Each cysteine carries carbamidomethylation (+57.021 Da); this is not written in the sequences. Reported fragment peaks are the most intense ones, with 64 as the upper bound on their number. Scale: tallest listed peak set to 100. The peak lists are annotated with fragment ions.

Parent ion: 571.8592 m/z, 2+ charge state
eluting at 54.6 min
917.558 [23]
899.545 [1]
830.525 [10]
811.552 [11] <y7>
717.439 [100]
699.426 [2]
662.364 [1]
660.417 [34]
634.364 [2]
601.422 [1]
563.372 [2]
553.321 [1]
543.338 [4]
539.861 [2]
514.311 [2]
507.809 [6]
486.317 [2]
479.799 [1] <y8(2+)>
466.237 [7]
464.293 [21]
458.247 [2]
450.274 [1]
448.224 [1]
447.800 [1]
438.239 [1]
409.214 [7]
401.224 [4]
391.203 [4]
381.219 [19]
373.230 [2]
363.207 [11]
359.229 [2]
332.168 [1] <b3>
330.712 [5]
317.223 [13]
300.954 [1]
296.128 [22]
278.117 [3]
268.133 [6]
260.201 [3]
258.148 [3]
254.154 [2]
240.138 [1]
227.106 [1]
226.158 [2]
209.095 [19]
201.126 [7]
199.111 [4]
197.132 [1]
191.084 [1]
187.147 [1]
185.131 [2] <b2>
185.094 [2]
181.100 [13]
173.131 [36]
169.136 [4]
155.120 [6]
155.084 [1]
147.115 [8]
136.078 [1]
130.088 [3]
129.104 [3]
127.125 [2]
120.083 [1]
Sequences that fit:
1. IAM(ox)PILTVLR: 0.40
2. other: 0.60
Measured neutral mass: 1141.704 Da

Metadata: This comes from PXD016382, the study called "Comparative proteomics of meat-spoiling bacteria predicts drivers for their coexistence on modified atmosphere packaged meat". Experimental condition: material: bacterial cells; medium: meat simulation medium; time: exponential growth phase. Peptides were produced with trypsin as the protease. Instrument = Q Exactive HF-X; fragmentation = HCD.